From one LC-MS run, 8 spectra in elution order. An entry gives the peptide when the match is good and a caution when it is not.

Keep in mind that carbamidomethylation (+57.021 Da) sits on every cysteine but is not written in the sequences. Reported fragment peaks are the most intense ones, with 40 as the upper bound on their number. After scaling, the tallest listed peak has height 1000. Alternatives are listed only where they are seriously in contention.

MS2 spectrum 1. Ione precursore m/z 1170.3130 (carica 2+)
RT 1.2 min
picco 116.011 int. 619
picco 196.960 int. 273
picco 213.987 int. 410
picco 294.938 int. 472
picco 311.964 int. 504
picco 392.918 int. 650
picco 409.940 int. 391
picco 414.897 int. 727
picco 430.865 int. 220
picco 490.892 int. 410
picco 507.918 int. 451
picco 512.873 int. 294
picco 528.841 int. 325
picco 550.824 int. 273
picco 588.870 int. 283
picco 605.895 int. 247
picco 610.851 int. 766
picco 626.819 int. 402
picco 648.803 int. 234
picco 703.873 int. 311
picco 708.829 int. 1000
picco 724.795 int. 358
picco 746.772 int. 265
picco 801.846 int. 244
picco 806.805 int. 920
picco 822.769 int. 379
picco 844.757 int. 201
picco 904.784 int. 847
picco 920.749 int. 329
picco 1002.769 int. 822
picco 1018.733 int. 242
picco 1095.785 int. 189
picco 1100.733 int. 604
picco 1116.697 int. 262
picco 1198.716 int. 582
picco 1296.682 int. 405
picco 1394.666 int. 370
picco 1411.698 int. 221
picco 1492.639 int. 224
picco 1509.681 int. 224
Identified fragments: none
Suggested sequence: no confident match
Precursor neutral mass: 2338.611 Da

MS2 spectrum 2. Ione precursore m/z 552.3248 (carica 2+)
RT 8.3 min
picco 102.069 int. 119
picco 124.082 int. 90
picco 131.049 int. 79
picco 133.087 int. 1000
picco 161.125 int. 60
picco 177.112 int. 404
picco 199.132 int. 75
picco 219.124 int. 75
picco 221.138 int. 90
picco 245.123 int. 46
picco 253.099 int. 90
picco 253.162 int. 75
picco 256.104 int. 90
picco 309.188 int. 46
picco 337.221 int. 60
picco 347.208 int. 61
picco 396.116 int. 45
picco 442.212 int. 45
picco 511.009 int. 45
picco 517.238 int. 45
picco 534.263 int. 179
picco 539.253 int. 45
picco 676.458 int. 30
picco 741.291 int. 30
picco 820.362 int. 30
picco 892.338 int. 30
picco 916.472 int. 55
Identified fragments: none
Suggested sequence: no peptide assigned
Precursor neutral mass: 1102.635 Da

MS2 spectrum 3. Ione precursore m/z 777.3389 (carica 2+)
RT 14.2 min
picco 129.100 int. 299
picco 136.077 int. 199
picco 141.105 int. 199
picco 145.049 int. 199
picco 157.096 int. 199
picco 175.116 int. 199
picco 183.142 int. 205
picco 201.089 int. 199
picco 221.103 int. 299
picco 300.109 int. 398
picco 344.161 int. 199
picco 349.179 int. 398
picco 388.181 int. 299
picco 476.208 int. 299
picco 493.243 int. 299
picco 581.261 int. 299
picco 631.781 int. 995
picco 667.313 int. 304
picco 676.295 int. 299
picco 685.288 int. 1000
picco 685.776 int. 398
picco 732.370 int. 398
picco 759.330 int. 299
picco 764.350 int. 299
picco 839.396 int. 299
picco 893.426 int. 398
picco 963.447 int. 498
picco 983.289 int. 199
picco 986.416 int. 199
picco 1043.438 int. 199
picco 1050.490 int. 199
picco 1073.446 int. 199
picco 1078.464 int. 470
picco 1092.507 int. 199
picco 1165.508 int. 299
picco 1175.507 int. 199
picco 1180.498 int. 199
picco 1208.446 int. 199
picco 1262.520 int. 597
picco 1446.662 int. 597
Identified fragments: none
Suggested sequence: no confident match
Precursor neutral mass: 1552.663 Da

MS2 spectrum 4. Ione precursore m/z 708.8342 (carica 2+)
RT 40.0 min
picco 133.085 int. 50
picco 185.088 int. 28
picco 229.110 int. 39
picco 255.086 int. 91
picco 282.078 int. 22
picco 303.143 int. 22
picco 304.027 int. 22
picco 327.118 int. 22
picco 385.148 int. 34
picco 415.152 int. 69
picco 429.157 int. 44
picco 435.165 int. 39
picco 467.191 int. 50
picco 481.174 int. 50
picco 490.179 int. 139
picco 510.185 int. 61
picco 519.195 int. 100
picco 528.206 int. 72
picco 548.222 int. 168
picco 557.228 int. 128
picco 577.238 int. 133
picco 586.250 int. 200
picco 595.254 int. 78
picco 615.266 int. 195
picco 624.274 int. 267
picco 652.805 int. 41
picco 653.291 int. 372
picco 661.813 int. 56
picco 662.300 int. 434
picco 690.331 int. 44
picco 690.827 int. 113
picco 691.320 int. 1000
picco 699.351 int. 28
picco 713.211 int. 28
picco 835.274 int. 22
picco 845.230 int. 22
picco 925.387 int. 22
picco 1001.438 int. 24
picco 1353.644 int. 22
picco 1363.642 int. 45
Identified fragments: none
Suggested sequence: unknown
Precursor neutral mass: 1415.654 Da

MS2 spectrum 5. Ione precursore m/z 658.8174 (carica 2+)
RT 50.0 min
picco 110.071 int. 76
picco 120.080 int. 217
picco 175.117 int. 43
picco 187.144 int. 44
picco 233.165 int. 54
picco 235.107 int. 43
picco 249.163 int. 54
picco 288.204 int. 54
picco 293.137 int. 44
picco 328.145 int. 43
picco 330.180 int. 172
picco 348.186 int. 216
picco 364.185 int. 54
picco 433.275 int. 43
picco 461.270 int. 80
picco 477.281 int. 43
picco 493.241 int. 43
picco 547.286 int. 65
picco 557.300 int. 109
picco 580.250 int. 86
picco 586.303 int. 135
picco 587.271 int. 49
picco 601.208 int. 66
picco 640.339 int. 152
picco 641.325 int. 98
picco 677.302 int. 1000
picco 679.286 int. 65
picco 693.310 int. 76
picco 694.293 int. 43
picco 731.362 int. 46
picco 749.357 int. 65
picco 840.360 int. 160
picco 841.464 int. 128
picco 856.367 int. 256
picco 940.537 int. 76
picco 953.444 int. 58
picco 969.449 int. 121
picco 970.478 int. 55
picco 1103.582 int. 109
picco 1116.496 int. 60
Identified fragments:
175.117  y1
288.204  y2
856.367  y7
969.449  y8
235.107  b2
348.186  b3
461.270  b4
330.180  b3-H2O
120.080  imm. F
Suggested sequence: FSLIESNAS(ph)IR (very weak, 30%)
Precursor neutral mass: 1315.620 Da

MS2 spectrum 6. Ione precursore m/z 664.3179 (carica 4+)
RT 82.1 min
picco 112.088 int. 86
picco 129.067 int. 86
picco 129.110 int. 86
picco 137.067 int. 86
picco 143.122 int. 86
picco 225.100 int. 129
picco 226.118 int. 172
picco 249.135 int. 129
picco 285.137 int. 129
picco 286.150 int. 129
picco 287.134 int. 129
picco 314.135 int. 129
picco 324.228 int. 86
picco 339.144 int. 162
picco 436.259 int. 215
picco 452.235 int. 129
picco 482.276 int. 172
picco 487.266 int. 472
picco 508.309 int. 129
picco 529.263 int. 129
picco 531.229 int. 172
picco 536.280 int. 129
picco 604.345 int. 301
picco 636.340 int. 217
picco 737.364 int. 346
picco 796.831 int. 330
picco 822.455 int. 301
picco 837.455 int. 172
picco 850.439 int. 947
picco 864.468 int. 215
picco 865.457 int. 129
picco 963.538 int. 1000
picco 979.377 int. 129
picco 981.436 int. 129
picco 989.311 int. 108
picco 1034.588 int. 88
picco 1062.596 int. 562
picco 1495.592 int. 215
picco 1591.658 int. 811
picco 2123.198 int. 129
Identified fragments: none
Suggested sequence: unidentified
Precursor neutral mass: 2653.242 Da

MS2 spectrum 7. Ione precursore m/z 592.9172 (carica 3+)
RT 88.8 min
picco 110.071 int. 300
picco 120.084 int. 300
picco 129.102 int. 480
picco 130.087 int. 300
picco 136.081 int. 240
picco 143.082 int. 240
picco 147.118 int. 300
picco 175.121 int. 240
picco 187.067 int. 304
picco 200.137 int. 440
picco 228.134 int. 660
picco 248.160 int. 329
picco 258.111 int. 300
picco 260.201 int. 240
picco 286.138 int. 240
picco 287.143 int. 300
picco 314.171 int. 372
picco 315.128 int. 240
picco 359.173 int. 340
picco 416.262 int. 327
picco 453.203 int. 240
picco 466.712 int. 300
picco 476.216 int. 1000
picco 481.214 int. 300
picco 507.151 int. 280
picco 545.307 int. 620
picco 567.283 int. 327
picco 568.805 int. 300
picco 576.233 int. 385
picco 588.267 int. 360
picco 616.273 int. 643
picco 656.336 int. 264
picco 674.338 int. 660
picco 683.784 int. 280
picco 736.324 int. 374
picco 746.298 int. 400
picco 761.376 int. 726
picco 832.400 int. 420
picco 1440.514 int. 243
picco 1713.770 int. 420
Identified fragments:
175.121  y1
416.262  y3
545.307  y4
674.338  y5
761.376  y6
736.324  y12 2+
656.336  y5-H2O
Suggested sequence: SSMETEAS(ph)LSEELQR (weak, 45%) or SSMET(ph)EASLSEELQR (very weak, 15%) or SS(ph)METEASLSEELQR (very weak, 15%) or S(ph)SMETEASLSEELQR (very weak, 10%)
The doubt is over which residue is modified.
Precursor neutral mass: 1775.730 Da

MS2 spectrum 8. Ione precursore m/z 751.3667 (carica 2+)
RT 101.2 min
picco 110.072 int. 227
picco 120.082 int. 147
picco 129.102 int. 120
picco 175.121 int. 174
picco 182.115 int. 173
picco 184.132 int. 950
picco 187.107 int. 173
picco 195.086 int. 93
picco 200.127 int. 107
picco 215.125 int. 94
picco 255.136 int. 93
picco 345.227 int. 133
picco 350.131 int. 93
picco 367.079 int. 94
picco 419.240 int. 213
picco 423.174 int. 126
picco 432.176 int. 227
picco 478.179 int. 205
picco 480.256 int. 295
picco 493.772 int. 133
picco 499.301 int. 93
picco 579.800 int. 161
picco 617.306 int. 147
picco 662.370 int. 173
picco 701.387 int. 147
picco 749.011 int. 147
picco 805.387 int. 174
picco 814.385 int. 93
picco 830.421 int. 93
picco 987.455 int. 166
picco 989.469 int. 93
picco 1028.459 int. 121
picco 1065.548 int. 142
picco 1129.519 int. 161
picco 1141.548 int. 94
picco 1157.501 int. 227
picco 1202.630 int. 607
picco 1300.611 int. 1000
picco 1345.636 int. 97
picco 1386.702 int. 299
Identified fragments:
175.121  y1
345.227  y3
701.387  y6
830.421  y7
493.772  y8 2+
579.800  y10 2+
1386.702  y12
1028.459  b9
1157.501  b10
1141.548  y10-NH3
187.107  a2
1129.519  a10
Suggested sequence: DVEGDREVQELGR (strong, 95%)
Mass error: +1.3 ppm | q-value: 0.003 | Precursor neutral mass: 1500.719 Da | Order taken from the database: V2-E3, G4-D5, V8-Q9, L11-G12

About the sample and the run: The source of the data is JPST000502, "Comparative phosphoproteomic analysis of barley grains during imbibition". Conditions of this sample: organism: Hordeum vulgare; strain: Golden Promise; material: embryo; extract: phosphopeptide enrichment (HAMMOC, titania). The proteins were cleaved with trypsin. Source instrument: TripleTOF 5600.